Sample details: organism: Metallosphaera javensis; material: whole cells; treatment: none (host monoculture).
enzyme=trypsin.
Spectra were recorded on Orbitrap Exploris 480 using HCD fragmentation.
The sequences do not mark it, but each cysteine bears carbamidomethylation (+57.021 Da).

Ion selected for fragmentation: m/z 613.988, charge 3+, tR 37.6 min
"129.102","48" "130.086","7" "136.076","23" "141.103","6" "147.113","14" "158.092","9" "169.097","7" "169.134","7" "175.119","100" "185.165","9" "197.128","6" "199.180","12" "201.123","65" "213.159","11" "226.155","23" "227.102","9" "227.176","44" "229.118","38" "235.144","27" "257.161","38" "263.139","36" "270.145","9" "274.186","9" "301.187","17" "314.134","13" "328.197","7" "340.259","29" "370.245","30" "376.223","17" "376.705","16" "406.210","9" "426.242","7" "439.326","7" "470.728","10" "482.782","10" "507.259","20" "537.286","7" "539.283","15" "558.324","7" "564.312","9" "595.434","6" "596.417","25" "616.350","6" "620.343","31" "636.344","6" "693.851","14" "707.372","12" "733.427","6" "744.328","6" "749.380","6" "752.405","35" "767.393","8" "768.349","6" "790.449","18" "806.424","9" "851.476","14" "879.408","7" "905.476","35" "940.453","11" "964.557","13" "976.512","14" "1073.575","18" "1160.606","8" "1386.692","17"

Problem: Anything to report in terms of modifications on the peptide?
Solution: Yes, the peptide carries deamidation on N10.

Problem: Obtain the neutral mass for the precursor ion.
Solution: The expression (m/z − 1.00728) × 3 evaluates to 1838.942 Da.

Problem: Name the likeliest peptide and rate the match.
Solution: VEPKPESPAN[Deamidated]GILTCVK
Confidence in the match: 99%
Next best: n/a

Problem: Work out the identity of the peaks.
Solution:
147.113,y1
406.210,y3
507.259,y4
620.343,y5
733.427,y6
790.449,y7
905.476,y8
976.512,y9
1073.575,y10
537.286,y10++
1160.606,y11
1386.692,y13
693.851,y13++
806.424,y15++
229.118,b2
767.393,b7
129.102,y1-H2O
130.086,y1-NH3
749.380,b7-H2O
201.123,a2
314.134,internal-PES
539.283,internal-PKPES

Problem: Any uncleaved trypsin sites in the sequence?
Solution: None.

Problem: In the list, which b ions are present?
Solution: b2 and b7.